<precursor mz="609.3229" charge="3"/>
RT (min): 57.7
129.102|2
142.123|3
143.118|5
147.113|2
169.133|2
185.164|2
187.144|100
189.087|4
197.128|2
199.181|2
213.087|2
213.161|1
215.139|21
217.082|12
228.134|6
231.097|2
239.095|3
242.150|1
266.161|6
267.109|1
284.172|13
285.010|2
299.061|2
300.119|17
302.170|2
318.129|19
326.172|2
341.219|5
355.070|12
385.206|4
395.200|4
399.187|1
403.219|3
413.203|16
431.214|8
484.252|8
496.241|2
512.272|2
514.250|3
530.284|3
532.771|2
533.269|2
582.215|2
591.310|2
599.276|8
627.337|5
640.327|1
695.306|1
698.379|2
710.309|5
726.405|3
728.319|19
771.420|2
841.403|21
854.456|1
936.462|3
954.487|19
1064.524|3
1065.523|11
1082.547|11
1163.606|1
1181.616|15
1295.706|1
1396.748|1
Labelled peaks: {"y(1) +K": 147.113, "y(2) +H": 284.172, "y(4) +AE": 484.252, "y(5) +D": 599.276, "y(6) +E": 728.319, "y(7) +I": 841.403, "y(8) +L": 954.487, "y(9) +Q": 1082.547, "y(10) +V": 1181.616, "y(10)++": 591.310, "y(12)++ +TI": 698.379, "b(2) +TL": 215.139, "b(3) +S": 302.170, "b(4) +E": 431.214, "y(1)-H2O": 129.102, "y(2)-H2O": 266.161, "y(3)-H2O": 395.200, "y(6)-H2O": 710.309, "y(9)-NH3": 1065.523, "y(9)-H2O++": 532.771, "y(9)-NH3++": 533.269, "y(10)-H2O": 1163.606, "b(2)-H2O": 197.128, "b(4)-H2O": 413.203, "b(5)-H2O": 514.250, "b(6)-H2O": 627.337, "b(7)-H2O": 726.405, "b(8)-H2O": 854.456, "a(2)": 187.144, "a(4)": 403.219, "internal IV-CO": 185.164, "internal SE-CO": 189.087, "internal ET-H2O": 213.087, "internal IV": 213.161, "internal SE": 217.082, "internal VQ": 228.134, "internal ET": 231.097, "internal QL": 242.150, "internal EH": 267.109, "internal SET-H2O": 300.119, "internal SET": 318.129, "internal IVQ": 341.219}
Proposed peptide: TLSETIVQLIEDAEHK, 99%
Modifications: none
Molecular formula: C79H132N20O29
Monoisotopic mass: 1824.9469 Da
Error: -0.0 ppm
Explained intensity: 87%
Precursor neutral mass: 1824.947 Da
Order not fixed by the main ion series: T1-L2, T5-I6, A13-E14

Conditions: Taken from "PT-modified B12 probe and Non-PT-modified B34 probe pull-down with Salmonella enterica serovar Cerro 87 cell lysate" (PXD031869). Sample species: Salmonella enterica subsp. enterica serovar Cerro. Conditions of this sample: strain: Cerro 87; material: cell lysate pull-down; medium: LB; treatment: PT-modified DNA probe B12 pull-down. Proteolysis: trypsin. These spectra were measured on Q Exactive.